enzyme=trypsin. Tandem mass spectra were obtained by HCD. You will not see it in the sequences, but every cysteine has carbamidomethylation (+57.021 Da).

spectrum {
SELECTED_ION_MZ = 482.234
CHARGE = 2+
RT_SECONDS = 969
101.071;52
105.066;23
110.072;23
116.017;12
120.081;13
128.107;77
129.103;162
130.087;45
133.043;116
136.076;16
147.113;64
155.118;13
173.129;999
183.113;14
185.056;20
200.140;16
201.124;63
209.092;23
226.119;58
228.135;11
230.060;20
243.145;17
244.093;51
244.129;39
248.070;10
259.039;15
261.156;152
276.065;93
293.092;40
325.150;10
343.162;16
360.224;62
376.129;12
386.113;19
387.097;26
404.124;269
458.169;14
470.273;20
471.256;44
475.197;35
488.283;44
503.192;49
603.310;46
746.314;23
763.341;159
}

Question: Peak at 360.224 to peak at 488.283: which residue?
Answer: Gap: 128.059 | Match: glutamine (Q) | Residue mass: 128.059

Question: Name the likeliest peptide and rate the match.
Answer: SICDQVNK
P(correct): 99%

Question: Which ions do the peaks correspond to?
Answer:
imm. Q	101.071
y1-H2O	129.103
y1-NH3	130.087
imm. C(cam)	133.043
y1	147.113
a2	173.129
b2-H2O	183.113
int. QV-CO	200.140
b2	201.124
int. QV	228.135
y2-H2O	243.145
int. DQ	244.093
y2-NH3	244.129
int. CD-CO	248.070
y2	261.156
int. CD	276.065
int. DQV	343.162
y3	360.224
int. CDQ	404.124
b4-H2O	458.169
y4-H2O	470.273
y4-NH3	471.256
y4	488.283
int. CDQV	503.192
y5	603.310
y6-NH3	746.314
y6	763.341

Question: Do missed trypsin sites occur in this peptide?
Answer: Missed sites: 0.

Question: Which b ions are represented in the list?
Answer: b2.

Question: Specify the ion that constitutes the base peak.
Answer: Peak m/z 173.129 -> a2: the first 2 residues (SI), charge 1+, minus CO.